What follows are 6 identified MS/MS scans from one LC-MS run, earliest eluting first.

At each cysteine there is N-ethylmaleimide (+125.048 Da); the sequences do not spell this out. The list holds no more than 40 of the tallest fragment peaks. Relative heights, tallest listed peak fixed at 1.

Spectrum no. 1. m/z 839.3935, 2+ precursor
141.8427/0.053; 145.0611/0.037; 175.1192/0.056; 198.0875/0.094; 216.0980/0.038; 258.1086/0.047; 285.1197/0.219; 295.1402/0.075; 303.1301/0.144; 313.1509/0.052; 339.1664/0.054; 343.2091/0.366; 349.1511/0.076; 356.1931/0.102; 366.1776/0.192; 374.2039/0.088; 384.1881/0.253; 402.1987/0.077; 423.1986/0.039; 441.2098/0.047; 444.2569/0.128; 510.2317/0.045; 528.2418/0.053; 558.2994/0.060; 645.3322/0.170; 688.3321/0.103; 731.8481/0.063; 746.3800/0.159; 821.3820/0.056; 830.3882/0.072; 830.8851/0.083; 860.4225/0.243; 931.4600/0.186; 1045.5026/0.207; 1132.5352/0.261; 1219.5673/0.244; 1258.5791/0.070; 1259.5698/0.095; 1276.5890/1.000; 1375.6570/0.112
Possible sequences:
1. GSASVGSSNANTSNTPAR (0.99)
Modifications: none
Elemental formula: C64H108N24O29
Intensity explained: 88%
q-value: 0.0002
Peak annotations:
141.8427/0.053 <n/a>; 145.0611/0.037 <b2>; 175.1192/0.056 <y1>; 198.0875/0.094 <b3-18>; 216.0980/0.038 <b3>; 258.1086/0.047 <n/a>; 285.1197/0.219 <b4-18>; 295.1402/0.075 <int. NTP-18>; 303.1301/0.144 <b4>; 313.1509/0.052 <int. NTP>; 339.1664/0.054 <n/a>; 343.2091/0.366 <y3>; 349.1511/0.076 <n/a>; 356.1931/0.102 <n/a>; 366.1776/0.192 <n/a>; 374.2039/0.088 <a5>; 384.1881/0.253 <b5-18>; 402.1987/0.077 <b5>; 423.1986/0.039 <n/a>; 441.2098/0.047 <b6-18>; 444.2569/0.128 <y4>; 510.2317/0.045 <n/a>; 528.2418/0.053 <b7-18>; 558.2994/0.060 <y5>; 645.3322/0.170 <y6>; 688.3321/0.103 <y14^2+>; 731.8481/0.063 <y15^2+>; 746.3800/0.159 <y7>; 821.3820/0.056 <n/a>; 830.3882/0.072 <p-18^2+>; 830.8851/0.083 <p-17^2+>; 860.4225/0.243 <y8>; 931.4600/0.186 <y9>; 1045.5026/0.207 <y10>; 1132.5352/0.261 <y11>; 1219.5673/0.244 <y12>; 1258.5791/0.070 <y13-18>; 1259.5698/0.095 <y13-17>; 1276.5890/1.000 <y13>; 1375.6570/0.112 <y14>

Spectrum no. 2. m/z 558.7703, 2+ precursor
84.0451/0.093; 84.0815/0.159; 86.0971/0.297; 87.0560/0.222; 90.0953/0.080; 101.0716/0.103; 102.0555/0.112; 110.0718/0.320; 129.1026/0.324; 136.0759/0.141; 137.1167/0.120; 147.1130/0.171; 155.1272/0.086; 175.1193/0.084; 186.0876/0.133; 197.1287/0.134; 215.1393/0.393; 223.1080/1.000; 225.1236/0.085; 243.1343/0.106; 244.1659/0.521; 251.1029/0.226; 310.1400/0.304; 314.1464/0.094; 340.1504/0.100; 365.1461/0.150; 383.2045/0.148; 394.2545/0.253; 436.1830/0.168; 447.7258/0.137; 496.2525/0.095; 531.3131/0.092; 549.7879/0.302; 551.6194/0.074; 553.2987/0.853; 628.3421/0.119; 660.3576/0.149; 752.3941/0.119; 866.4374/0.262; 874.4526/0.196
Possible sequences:
1. SYNAQPPDPK (0.99)
Modifications: none
Elemental formula: C49H73N13O17
Intensity explained: 59%
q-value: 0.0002
Species: Drosophila melanogaster
Peak annotations:
84.0451/0.093 <Imm-Q-17>; 84.0815/0.159 <Imm-K-17>; 86.0971/0.297 <n/a>; 87.0560/0.222 <Imm-N>; 90.0953/0.080 <n/a>; 101.0716/0.103 <Imm-Q>; 102.0555/0.112 <n/a>; 110.0718/0.320 <n/a>; 129.1026/0.324 <y1-18>; 136.0759/0.141 <Imm-Y>; 137.1167/0.120 <n/a>; 147.1130/0.171 <y1>; 155.1272/0.086 <n/a>; 175.1193/0.084 <n/a>; 186.0876/0.133 <int. NA>; 197.1287/0.134 <n/a>; 215.1393/0.393 <n/a>; 223.1080/1.000 <a2>; 225.1236/0.085 <n/a>; 243.1343/0.106 <n/a>; 244.1659/0.521 <y2>; 251.1029/0.226 <b2>; 310.1400/0.304 <int. PPD>; 314.1464/0.094 <int. NAQ>; 340.1504/0.100 <n/a>; 365.1461/0.150 <b3>; 383.2045/0.148 <n/a>; 394.2545/0.253 <n/a>; 436.1830/0.168 <b4>; 447.7258/0.137 <n/a>; 496.2525/0.095 <n/a>; 531.3131/0.092 <n/a>; 549.7879/0.302 <n/a>; 551.6194/0.074 <n/a>; 553.2987/0.853 <y5>; 628.3421/0.119 <n/a>; 660.3576/0.149 <n/a>; 752.3941/0.119 <y7>; 866.4374/0.262 <y8>; 874.4526/0.196 <n/a>

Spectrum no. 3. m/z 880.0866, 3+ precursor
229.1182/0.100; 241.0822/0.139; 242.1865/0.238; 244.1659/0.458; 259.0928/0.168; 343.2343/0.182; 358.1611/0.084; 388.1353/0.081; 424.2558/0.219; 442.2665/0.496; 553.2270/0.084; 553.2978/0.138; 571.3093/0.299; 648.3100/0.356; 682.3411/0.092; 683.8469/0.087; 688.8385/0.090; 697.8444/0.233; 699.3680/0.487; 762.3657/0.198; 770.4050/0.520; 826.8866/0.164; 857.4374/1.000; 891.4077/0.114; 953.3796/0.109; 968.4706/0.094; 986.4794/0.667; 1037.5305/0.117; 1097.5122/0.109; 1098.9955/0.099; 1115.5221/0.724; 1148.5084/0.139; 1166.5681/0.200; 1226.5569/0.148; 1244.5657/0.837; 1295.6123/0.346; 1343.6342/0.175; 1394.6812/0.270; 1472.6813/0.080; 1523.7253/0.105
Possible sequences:
1. IKTPPQDDAAEEVEEESAQEPTPK (0.99)
Modifications: none
Elemental formula: C111H176N28O46
Intensity explained: 98%
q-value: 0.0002
Species: Drosophila melanogaster
Peak annotations:
229.1182/0.100 <int. EV>; 241.0822/0.139 <int. EE-18>; 242.1865/0.238 <b2>; 244.1659/0.458 <y2>; 259.0928/0.168 <int. EE>; 343.2343/0.182 <b3>; 358.1611/0.084 <int. EEV>; 388.1353/0.081 <int. EEE>; 424.2558/0.219 <y4-18>; 442.2665/0.496 <y4>; 553.2270/0.084 <int. PPQDD>; 553.2978/0.138 <y5-18>; 571.3093/0.299 <y5>; 648.3100/0.356 <b12^2+>; 682.3411/0.092 <y6-17>; 683.8469/0.087 <n/a>; 688.8385/0.090 <b13-18^2+>; 697.8444/0.233 <b13^2+>; 699.3680/0.487 <y6>; 762.3657/0.198 <b14^2+>; 770.4050/0.520 <y7>; 826.8866/0.164 <b15^2+>; 857.4374/1.000 <y8>; 891.4077/0.114 <b16^2+>; 953.3796/0.109 <n/a>; 968.4706/0.094 <y9-18>; 986.4794/0.667 <y9>; 1037.5305/0.117 <b10>; 1097.5122/0.109 <y10-18>; 1098.9955/0.099 <b20^2+>; 1115.5221/0.724 <y10>; 1148.5084/0.139 <y21^2+>; 1166.5681/0.200 <b11>; 1226.5569/0.148 <y11-18>; 1244.5657/0.837 <y11>; 1295.6123/0.346 <b12>; 1343.6342/0.175 <y12>; 1394.6812/0.270 <b13>; 1472.6813/0.080 <y13>; 1523.7253/0.105 <b14>

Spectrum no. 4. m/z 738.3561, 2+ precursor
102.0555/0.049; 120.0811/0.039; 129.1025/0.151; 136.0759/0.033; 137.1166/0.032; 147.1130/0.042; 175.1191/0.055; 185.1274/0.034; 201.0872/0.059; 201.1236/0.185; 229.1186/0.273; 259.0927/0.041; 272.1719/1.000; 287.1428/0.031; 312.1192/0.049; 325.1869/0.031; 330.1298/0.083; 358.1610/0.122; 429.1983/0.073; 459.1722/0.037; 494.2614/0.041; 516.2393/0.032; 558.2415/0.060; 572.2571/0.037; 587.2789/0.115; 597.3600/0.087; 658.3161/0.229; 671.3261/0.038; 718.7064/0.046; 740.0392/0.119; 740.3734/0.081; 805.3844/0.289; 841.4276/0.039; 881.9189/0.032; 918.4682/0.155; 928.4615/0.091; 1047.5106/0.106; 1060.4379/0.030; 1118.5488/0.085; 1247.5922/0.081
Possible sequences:
1. VEEAELFAAEDPR (0.99)
Modifications: none
Elemental formula: C64H98N16O24
Intensity explained: 77%
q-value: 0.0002
Peak annotations:
102.0555/0.049 <Imm-E>; 120.0811/0.039 <Imm-F>; 129.1025/0.151 <n/a>; 136.0759/0.033 <n/a>; 137.1166/0.032 <n/a>; 147.1130/0.042 <n/a>; 175.1191/0.055 <y1>; 185.1274/0.034 <n/a>; 201.0872/0.059 <int. EA>; 201.1236/0.185 <a2>; 229.1186/0.273 <b2>; 259.0927/0.041 <int. EE>; 272.1719/1.000 <y2>; 287.1428/0.031 <n/a>; 312.1192/0.049 <int. EEA-18>; 325.1869/0.031 <n/a>; 330.1298/0.083 <int. EEA>; 358.1610/0.122 <b3>; 429.1983/0.073 <b4>; 459.1722/0.037 <int. EEAE>; 494.2614/0.041 <n/a>; 516.2393/0.032 <y4>; 558.2415/0.060 <b5>; 572.2571/0.037 <n/a>; 587.2789/0.115 <y5>; 597.3600/0.087 <n/a>; 658.3161/0.229 <y6>; 671.3261/0.038 <b6>; 718.7064/0.046 <n/a>; 740.0392/0.119 <n/a>; 740.3734/0.081 <n/a>; 805.3844/0.289 <y7>; 841.4276/0.039 <n/a>; 881.9189/0.032 <n/a>; 918.4682/0.155 <y8>; 928.4615/0.091 <n/a>; 1047.5106/0.106 <y9>; 1060.4379/0.030 <n/a>; 1118.5488/0.085 <y10>; 1247.5922/0.081 <y11>

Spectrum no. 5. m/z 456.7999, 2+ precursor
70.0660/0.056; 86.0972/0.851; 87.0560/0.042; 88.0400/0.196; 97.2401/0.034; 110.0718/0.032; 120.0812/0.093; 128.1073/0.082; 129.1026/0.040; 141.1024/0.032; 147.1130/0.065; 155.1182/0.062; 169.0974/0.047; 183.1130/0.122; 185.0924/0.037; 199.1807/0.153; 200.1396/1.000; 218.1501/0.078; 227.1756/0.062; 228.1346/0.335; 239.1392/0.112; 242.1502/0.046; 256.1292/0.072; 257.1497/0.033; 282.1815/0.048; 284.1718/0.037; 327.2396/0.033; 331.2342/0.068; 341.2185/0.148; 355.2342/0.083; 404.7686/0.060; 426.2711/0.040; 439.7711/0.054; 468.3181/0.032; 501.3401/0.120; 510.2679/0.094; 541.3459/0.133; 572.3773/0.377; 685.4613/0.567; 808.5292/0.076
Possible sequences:
1. NLLAGLLAK (0.99)
Modifications: none
Elemental formula: C42H77N11O11
Intensity explained: 71%
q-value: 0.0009
Peak annotations:
70.0660/0.056 <n/a>; 86.0972/0.851 <Imm-L/I>; 87.0560/0.042 <a1>; 88.0400/0.196 <n/a>; 97.2401/0.034 <n/a>; 110.0718/0.032 <n/a>; 120.0812/0.093 <n/a>; 128.1073/0.082 <n/a>; 129.1026/0.040 <y1-18>; 141.1024/0.032 <n/a>; 147.1130/0.065 <y1>; 155.1182/0.062 <n/a>; 169.0974/0.047 <n/a>; 183.1130/0.122 <n/a>; 185.0924/0.037 <n/a>; 199.1807/0.153 <int. LL-28>; 200.1396/1.000 <a2>; 218.1501/0.078 <y2>; 227.1756/0.062 <int. LL>; 228.1346/0.335 <b2>; 239.1392/0.112 <n/a>; 242.1502/0.046 <int. LAG>; 256.1292/0.072 <n/a>; 257.1497/0.033 <n/a>; 282.1815/0.048 <n/a>; 284.1718/0.037 <n/a>; 327.2396/0.033 <n/a>; 331.2342/0.068 <y3>; 341.2185/0.148 <b3>; 355.2342/0.083 <int. LLAG>; 404.7686/0.060 <n/a>; 426.2711/0.040 <n/a>; 439.7711/0.054 <n/a>; 468.3181/0.032 <n/a>; 501.3401/0.120 <y5>; 510.2679/0.094 <n/a>; 541.3459/0.133 <n/a>; 572.3773/0.377 <y6>; 685.4613/0.567 <y7>; 808.5292/0.076 <n/a>

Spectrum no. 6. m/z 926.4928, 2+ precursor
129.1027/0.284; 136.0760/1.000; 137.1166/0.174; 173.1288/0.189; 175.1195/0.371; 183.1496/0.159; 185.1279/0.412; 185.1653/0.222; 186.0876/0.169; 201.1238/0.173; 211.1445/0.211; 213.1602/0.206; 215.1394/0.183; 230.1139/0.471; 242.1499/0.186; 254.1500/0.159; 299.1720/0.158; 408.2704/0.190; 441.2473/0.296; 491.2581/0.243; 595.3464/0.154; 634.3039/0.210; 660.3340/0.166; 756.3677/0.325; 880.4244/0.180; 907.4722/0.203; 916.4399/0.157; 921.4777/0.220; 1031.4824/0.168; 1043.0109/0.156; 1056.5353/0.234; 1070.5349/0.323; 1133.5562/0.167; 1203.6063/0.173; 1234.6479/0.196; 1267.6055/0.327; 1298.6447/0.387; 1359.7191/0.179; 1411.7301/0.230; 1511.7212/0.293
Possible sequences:
1. LANAAIDIYAM(+15.99)VVTQSR (0.90)
Modifications: oxidation on M11
Elemental formula: C80H134N22O26S
Intensity explained: 39%
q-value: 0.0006
Peak annotations:
129.1027/0.284 <n/a>; 136.0760/1.000 <Imm-Y>; 137.1166/0.174 <n/a>; 173.1288/0.189 <n/a>; 175.1195/0.371 <y1>; 183.1496/0.159 <n/a>; 185.1279/0.412 <b2>; 185.1653/0.222 <n/a>; 186.0876/0.169 <n/a>; 201.1238/0.173 <n/a>; 211.1445/0.211 <n/a>; 213.1602/0.206 <n/a>; 215.1394/0.183 <n/a>; 230.1139/0.471 <n/a>; 242.1499/0.186 <n/a>; 254.1500/0.159 <n/a>; 299.1720/0.158 <b3>; 408.2704/0.190 <n/a>; 441.2473/0.296 <b5>; 491.2581/0.243 <y4>; 595.3464/0.154 <n/a>; 634.3039/0.210 <n/a>; 660.3340/0.166 <n/a>; 756.3677/0.325 <n/a>; 880.4244/0.180 <n/a>; 907.4722/0.203 <y8>; 916.4399/0.157 <n/a>; 921.4777/0.220 <n/a>; 1031.4824/0.168 <n/a>; 1043.0109/0.156 <n/a>; 1056.5353/0.234 <n/a>; 1070.5349/0.323 <y9>; 1133.5562/0.167 <n/a>; 1203.6063/0.173 <n/a>; 1234.6479/0.196 <y11-64>; 1267.6055/0.327 <n/a>; 1298.6447/0.387 <y11>; 1359.7191/0.179 <n/a>; 1411.7301/0.230 <y12>; 1511.7212/0.293 <n/a>

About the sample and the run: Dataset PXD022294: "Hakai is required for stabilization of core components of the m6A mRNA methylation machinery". The sample material stems from Drosophila melanogaster. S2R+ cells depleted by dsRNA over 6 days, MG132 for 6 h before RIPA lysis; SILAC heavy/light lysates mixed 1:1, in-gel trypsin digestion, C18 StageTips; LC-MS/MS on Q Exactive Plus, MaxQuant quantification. Digestion enzyme: trypsin. Which instrument and fragmentation? Q Exactive Plus and HCD.